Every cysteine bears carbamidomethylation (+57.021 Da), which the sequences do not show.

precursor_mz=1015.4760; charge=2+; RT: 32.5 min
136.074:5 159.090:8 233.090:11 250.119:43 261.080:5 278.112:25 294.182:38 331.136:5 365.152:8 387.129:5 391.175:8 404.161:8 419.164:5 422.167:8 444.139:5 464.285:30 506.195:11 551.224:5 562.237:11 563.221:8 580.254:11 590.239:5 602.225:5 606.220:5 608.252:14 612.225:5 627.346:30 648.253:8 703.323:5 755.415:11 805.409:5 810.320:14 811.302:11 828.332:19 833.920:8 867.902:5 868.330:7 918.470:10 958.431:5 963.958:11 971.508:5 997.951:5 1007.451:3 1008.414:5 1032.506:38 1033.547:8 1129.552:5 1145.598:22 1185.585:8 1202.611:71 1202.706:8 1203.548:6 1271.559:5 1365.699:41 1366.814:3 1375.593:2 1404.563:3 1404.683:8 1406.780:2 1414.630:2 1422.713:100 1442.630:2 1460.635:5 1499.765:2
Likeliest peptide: NYSGWGYGLNYQYGIFK
How sure: 99%
Modifications: none
Elemental formula: C98H128N22O26
Precursor error: +0.2 ppm
Observed mass: 2028.937 Da
Residues whose order the peaks leave open: N1-Y2, G14-I15, F16-K17
Labelled peaks:
1422.713  y12
1202.611  y10
250.119  a2
1365.699  y11
1032.506  y8
294.182  y2
464.285  y4
627.346  y5
278.112  b2
1145.598  y9
828.332  b7
608.252  b5
810.320  b7-H2O
811.302  b7-NH3
580.254  a5
755.415  y6
918.470  y7
159.090  Imm-W
365.152  b3
404.161  b4-H2O
422.167  b4
648.253  b6-NH3
1185.585  y10-NH3
868.330  b8-NH3
136.074  Imm-Y
590.239  b5-H2O
867.902  y15-H2O^2+

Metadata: The sample: organism: Schwanniomyces etchellsii; strain: CECT 11406; material: yeast cells. The proteins had been digested by trypsin. MS/MS acquired on TripleTOF 6600+.